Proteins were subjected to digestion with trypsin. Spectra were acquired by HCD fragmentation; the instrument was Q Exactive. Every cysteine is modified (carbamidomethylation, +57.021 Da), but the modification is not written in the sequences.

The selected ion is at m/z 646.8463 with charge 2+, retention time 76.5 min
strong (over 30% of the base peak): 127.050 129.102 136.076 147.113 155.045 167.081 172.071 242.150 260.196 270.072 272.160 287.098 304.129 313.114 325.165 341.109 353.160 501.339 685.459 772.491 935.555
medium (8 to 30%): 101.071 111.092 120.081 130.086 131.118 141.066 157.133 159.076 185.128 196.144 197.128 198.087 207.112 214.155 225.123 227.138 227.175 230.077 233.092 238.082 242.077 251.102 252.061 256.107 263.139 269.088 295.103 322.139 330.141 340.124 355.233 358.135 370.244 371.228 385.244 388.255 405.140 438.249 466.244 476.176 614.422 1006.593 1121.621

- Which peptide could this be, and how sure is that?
  GNDAYSAILQIK [99%]

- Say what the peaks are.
  m/z 101.071: immonium Q
m/z 129.102: y1-H2O
m/z 130.086: y1-NH3
m/z 136.076: immonium Y
m/z 141.066: int SA-H2O
m/z 147.113: y1
m/z 155.045: b2-NH3
m/z 157.133: int AI-CO
m/z 159.076: int SA
m/z 172.071: b2
m/z 185.128: int AI
m/z 214.155: int LQ-CO
m/z 227.175: int IL
m/z 230.077: int ND
m/z 233.092: int YS-H2O
m/z 242.150: int LQ
m/z 251.102: int YS
m/z 260.196: y2
m/z 269.088: b3-H2O
m/z 270.072: b3-NH3
m/z 272.160: int SAI
m/z 287.098: b3
m/z 304.129: int AYS-H2O
m/z 322.139: int AYS
m/z 330.141: a4
m/z 340.124: b4-H2O
m/z 341.109: b4-NH3
m/z 355.233: int ILQ
m/z 358.135: b4
m/z 370.244: y3-H2O
m/z 371.228: y3-NH3
m/z 385.244: int SAIL
m/z 388.255: y3
m/z 501.339: y4
m/z 614.422: y5
m/z 685.459: y6
m/z 772.491: y7
m/z 935.555: y8
m/z 1006.593: y9
m/z 1121.621: y10

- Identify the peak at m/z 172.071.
  m/z 172.071 is b2: the first 2 residues (GN), charge 1+.

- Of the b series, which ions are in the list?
  b2, b3 and b4.

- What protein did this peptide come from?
  BMA-DIM-1 (bma-dim-1, A0A0K0J5A2), residues 60 to 71.